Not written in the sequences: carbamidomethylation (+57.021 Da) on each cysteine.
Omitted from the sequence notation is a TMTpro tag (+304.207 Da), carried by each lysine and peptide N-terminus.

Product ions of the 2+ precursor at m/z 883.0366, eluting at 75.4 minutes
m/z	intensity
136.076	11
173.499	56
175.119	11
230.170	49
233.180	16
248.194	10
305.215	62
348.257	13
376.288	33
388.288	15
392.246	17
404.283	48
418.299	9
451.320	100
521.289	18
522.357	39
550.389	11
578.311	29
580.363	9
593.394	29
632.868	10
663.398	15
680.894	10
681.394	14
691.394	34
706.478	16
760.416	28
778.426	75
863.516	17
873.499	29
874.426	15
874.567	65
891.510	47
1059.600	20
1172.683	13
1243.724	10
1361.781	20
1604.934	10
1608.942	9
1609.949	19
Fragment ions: tag ion = 305.22, b1 = 392.25, y1 = 451.32, b2 = 521.29, y2 = 522.36, b3 = 578.31, y3 = 593.39, a4 = 663.40, b4 = 691.39, y4 = 706.48, b5-H2O = 760.42, b5 = 778.43, a6 = 863.52, b6-H2O = 873.50, y6 = 874.57, b6 = 891.51, b8 = 1059.60, b9 = 1172.68, b10 = 1243.72
Proposed sequence: SEGLSLPALAAK
Certainty: 0.99
Other contenders: none in contention
PTMs: only the fixed ones
Molecular formula: C67[13C]14H139N15[15N]4O23
Calculated mass: 1764.0642 Da
Precursor neutral mass: 1764.059 Da
Order not fixed by the main ion series: P7-A8

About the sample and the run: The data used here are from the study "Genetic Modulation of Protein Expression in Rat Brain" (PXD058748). Sampled organism(s): Rattus norvegicus. Recorded for this sample: material: whole brain. The sample was digested using trypsin. These are HCD spectra acquired on Orbitrap Fusion.